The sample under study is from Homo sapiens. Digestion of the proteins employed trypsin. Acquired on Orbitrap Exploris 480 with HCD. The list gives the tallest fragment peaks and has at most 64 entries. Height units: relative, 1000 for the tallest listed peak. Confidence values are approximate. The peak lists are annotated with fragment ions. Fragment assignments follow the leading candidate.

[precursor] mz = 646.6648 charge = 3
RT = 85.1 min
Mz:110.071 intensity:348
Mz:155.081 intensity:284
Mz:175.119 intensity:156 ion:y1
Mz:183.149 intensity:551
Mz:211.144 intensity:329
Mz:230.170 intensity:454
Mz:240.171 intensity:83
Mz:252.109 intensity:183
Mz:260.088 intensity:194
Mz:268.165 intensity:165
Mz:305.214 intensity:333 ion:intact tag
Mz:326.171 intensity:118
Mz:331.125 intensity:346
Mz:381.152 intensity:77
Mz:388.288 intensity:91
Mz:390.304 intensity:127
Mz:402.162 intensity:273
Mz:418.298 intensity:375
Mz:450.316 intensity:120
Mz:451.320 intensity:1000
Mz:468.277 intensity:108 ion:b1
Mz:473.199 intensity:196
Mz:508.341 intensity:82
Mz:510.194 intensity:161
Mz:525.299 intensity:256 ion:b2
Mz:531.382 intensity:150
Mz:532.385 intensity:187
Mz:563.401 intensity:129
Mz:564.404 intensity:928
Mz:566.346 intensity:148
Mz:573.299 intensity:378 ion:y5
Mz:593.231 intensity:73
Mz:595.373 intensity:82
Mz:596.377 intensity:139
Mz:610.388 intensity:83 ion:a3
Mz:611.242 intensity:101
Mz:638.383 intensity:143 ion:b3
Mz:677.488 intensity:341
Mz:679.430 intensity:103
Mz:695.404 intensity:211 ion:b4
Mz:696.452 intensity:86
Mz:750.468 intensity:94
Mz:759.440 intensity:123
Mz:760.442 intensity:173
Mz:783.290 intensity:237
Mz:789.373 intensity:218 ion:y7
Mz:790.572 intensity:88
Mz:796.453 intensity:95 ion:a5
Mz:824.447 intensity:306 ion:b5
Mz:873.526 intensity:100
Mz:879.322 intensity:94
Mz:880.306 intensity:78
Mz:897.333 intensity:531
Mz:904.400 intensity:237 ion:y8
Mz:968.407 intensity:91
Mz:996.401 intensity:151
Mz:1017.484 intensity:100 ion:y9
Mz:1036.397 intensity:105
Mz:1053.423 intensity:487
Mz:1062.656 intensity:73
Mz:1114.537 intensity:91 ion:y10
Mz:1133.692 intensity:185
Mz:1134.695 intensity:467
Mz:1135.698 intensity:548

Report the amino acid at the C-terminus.
It is arginine (R).

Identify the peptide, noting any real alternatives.
[TMTpro]-YGIGEPLDSEPETAR
Estimated confidence: firm, 99%

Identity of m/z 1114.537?
The m/z 1114.537 peak is y10, meaning the last 10 residues (PLDSEPETAR), charge 1+.

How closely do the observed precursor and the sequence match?
Since the calculated m/z is 646.6640, the error works out to +1.2 ppm.